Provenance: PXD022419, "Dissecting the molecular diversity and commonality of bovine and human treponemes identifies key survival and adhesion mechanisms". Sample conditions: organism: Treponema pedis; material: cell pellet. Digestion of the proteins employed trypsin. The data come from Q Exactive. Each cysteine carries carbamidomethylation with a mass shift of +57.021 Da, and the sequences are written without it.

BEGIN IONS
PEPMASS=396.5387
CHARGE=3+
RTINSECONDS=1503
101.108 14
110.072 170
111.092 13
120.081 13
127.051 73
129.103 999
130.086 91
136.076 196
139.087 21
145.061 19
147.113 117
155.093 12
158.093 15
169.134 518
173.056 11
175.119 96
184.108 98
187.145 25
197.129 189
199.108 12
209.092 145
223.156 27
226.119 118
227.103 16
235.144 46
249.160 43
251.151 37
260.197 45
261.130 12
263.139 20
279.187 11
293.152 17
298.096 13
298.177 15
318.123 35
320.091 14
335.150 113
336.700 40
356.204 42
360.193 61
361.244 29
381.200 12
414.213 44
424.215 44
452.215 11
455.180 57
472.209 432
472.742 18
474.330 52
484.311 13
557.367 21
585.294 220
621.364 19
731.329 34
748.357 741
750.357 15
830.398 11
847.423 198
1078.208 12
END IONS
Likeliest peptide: DKPVYLHCR
Confidence: 0.98
Runners-up: none in contention
PTMs: only the fixed ones | Chemical formula: C52H82N16O14S | Monoisotopic mass: 1186.5917 Da | Matched intensity: 63% | Cleavages seen: 7 of 8 | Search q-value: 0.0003 | Residues the ladder does not order: D1-K2
Ions assigned:
  748.357 y5
  169.134 int. PV-CO
  472.209 y3
  585.294 y4
  847.423 y6
  136.076 immonium Y
  197.129 int. PV
  110.072 immonium H
  226.119 b2-H2O
  335.150 y2
  175.119 y1
  360.193 int. PVY
  455.180 y3-NH3
  235.144 int. VY-CO
  414.213 int. YLH
  424.215 y6 2+
  251.151 int. LH
  318.123 y2-NH3
  731.329 y5-NH3
  223.156 int. LH-CO
  263.139 int. VY
  472.742 y7 2+
  293.152 y4 2+
  227.103 b2-NH3
  158.093 y1-NH3
  101.108 immonium K
  298.096 int. HC
  830.398 y6-NH3
Probably mixed in: GDM[Oxidation]LTIK (2+, m/z 397.21): y1 147.113, b2 173.056, y2 260.197, b3 320.091, y3 361.244, y4 474.330, y5 621.364